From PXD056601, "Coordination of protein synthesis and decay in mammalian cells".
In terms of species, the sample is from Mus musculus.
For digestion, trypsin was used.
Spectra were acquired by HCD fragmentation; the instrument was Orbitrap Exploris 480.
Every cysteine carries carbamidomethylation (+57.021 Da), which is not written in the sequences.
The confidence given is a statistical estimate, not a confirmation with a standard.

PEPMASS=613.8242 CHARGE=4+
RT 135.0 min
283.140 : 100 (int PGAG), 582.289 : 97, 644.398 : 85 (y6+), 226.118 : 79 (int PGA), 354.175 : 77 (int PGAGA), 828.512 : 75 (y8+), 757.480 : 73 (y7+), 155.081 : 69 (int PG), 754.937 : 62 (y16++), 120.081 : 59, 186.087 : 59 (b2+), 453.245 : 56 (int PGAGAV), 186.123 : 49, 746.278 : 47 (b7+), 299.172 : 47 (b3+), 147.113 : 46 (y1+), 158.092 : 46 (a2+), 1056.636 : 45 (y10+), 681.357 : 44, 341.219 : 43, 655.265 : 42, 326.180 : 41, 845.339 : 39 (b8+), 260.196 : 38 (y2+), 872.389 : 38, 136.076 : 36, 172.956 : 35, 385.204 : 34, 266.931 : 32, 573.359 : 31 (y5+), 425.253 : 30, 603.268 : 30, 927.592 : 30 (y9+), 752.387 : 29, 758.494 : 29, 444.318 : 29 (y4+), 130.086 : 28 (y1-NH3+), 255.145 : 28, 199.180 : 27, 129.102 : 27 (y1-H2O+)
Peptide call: NAIDDGCVVPGAGAVEVALAEALIK
Assignment confidence: confident
Modified residues: only the fixed ones; Precursor error: -0.1 ppm; Intensity explained: 62%; Bonds covered: 14 of 24; Species: Mus musculus; Neutral mass: 2451.268 Da; Residues the ladder does not order: N1-A2, D4-C7, P10-V15, A22-L23